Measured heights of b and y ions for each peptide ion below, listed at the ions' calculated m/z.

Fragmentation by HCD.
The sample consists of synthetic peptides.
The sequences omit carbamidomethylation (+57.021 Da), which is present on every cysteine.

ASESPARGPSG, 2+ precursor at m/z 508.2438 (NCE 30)
159.076=25.0[b2] 260.124=3.0[y3] 288.119=5.0[b3] 317.146=4.0[y4] 321.172=37.0[y7++]
364.688=10.0[y8++] 375.151=10.0[b4] 429.209=2.0[y9++] 470.728=1.0[b10++] 472.725=4.0[y10++]
473.247=6.0[y5] 544.284=6.0[y6] 641.337=100.0[y7] 699.342=3.0[b7] 728.369=58.0[y8]
756.363=2.0[b8] 857.411=23.0[y9] 944.443=2.0[y10]

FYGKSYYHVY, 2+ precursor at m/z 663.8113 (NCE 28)
182.081=32.0[y1] 281.150=21.0[y2] 311.139=29.0[b2] 368.160=5.0[b3] 418.208=20.0[y3]
480.235=4.0[y7++] 508.745=23.0[y8++] 523.740=100.0[b8++] 573.274=45.0[b9++] 581.272=7.0[y4]
590.277=29.0[y9++] 744.335=6.0[y5] 746.351=4.0[b6] 831.367=27.0[y6] 909.414=26.0[b7]
959.462=6.0[y7] 1016.484=63.0[y8] 1046.473=31.0[b8] 1145.542=8.0[b9] 1179.547=17.0[y9]

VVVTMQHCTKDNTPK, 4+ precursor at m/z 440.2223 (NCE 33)
147.113=29.0[y1] 199.144=43.0[b2] 244.166=65.0[y2] 345.213=7.0[y3] 453.876=6.0[y11+++]
459.256=23.0[y4] 482.232=12.0[y8++] 487.559=16.0[y12+++] 520.582=3.0[y13+++] 528.752=5.0[b9++]
550.761=45.0[y9++] 574.283=15.0[y5] 614.791=14.0[y10++] 680.311=43.0[y11++] 702.378=7.0[y6]
730.835=100.0[y12++] 780.369=10.0[y13++] 803.426=14.0[y7] 963.456=21.0[y8] 1100.515=18.0[y9]

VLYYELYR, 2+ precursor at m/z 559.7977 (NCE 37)
175.119=24.0[y1] 213.160=34.0[b2] 338.182=9.0[y2] 376.223=2.0[b3] 451.266=26.0[y3]
580.309=34.0[y4] 743.372=61.0[y5] 906.436=100.0[y6] 1019.520=17.0[y7]

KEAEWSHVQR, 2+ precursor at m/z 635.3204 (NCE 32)
175.119=33.0[y1] 258.145=15.0[b2] 303.178=16.0[y2] 329.182=7.0[b3] 402.246=15.0[y3]
406.712=8.0[y6++] 458.225=7.0[b4] 506.752=25.0[y8++] 539.305=29.0[y4] 571.273=13.0[y9++]
626.337=72.0[y5] 644.304=6.0[b5] 731.336=5.0[b6] 812.416=76.0[y6] 868.395=7.0[b7]
941.459=35.0[y7] 967.463=8.0[b8] 1012.496=100.0[y8] 1095.522=6.0[b9] 1141.538=64.0[y9]

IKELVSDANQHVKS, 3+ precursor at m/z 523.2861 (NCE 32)
106.050=22.0[y1] 234.145=96.0[y2] 235.640=5.0[y4++] 242.186=64.0[b2] 292.194=1.0[b5++]
299.669=2.0[y5++] 333.213=28.0[y3] 335.710=2.0[b6++] 356.690=12.0[y6++] 371.229=59.0[b3]
392.209=39.0[y7++] 393.224=14.0[b7++] 428.742=1.0[b8++] 449.723=18.0[y8++] 470.272=47.0[y4]
484.313=12.0[b4] 493.239=56.0[y9++] 542.773=56.0[y10++] 583.381=14.0[b5] 598.331=16.0[y5]
599.315=32.0[y11++] 618.323=12.0[b11++] 663.836=47.0[y12++] 667.857=5.0[b12++] 670.413=2.0[b6]
712.374=32.0[y6] 727.884=43.0[y13++] 731.904=1.0[b13++] 783.411=28.0[y7] 785.440=19.0[b7]
856.477=5.0[b8] 898.438=29.0[y8] 970.520=3.0[b9] 985.470=100.0[y9] 1084.538=33.0[y10]
1098.579=4.0[b10] 1197.622=4.0[y11]

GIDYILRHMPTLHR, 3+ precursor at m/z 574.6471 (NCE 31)
171.113=17.0[b2] 175.119=13.0[y1] 286.140=13.0[b3] 312.185=15.0[y5++] 377.705=3.0[y6++]
425.262=3.0[y3] 449.203=3.0[b4] 484.769=16.0[b8++] 524.285=5.0[y8++] 526.310=5.0[y4]
550.289=10.0[b9++] 562.287=2.0[b5] 580.827=20.0[y9++] 623.362=57.0[y5] 637.369=20.0[y10++]
718.901=31.0[y11++] 754.403=6.0[y6] 776.414=100.0[y12++] 831.472=7.0[b7] 891.462=3.0[y7]
968.531=10.0[b8] 1099.572=4.0[b9]

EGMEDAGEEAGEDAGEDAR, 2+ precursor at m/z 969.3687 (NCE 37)
175.119=18.0[y1] 187.071=31.0[b2] 246.156=100.0[y2] 318.112=9.0[b3] 361.183=8.0[y3]
547.247=8.0[y5] 618.284=74.0[y6] 733.311=27.0[y7] 919.375=48.0[y9] 990.412=49.0[y10]
1119.455=25.0[y11] 1248.497=6.0[y12] 1305.519=39.0[y13] 1376.556=16.0[y14] 1491.583=9.0[y15]

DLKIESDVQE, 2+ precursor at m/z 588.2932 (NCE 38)
148.060=100.0[y1] 229.118=15.9[b2] 276.119=24.4[y2] 357.213=26.8[b3] 401.203=2.4[b7++]
470.297=57.3[b4] 599.340=34.2[b5] 686.372=17.1[b6] 801.399=81.7[b7] 900.467=9.8[b8]

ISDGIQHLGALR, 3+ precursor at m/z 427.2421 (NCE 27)
175.119=3.0[y1] 201.123=7.0[b2] 288.203=1.0[y2] 333.706=4.0[y6++] 359.240=1.0[y3]
373.172=3.0[b4] 397.735=4.0[y7++] 416.262=15.0[y4] 454.277=2.0[y8++] 482.788=24.0[y9++]
529.346=11.0[y5] 540.301=34.0[y10++] 583.817=100.0[y11++] 666.405=16.0[y6] 751.373=3.0[b7]
794.463=11.0[y7]

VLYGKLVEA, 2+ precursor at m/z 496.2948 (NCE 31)
213.160=92.0[b2] 219.098=8.0[y2] 318.166=3.0[y3] 376.223=4.0[b3] 390.219=3.0[y7++]
431.250=3.0[y4] 433.245=3.0[b4] 446.761=2.0[y8++] 559.345=11.0[y5] 561.340=100.0[b5]
616.366=42.0[y6] 674.424=23.0[b6] 773.492=7.0[b7] 779.430=90.0[y7] 892.514=14.0[y8]
902.535=2.0[b8]

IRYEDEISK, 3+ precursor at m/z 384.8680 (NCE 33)
147.113=87.0[y1] 234.145=100.0[y2] 270.192=46.0[b2] 347.229=25.0[y3] 433.256=12.0[b3]
476.271=7.0[y4] 520.256=8.0[y8++] 562.298=19.0[b4] 591.298=8.0[y5] 677.325=56.0[b5]
806.368=21.0[b6]

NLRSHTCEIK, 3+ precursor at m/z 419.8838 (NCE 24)
147.113=21.0[y1] 260.197=39.0[y2] 304.667=19.0[b5++] 325.663=8.0[y5++] 355.191=10.0[b6++]
384.235=3.0[b3] 394.192=4.0[y6++] 435.206=14.0[b7++] 471.267=1.0[b4] 499.727=100.0[b8++]
515.759=15.0[y8++] 549.270=14.0[y4] 556.269=19.0[b9++] 572.301=11.0[y9++] 608.326=13.0[b5]
650.318=23.0[y5] 709.374=3.0[b6] 998.447=4.0[b8]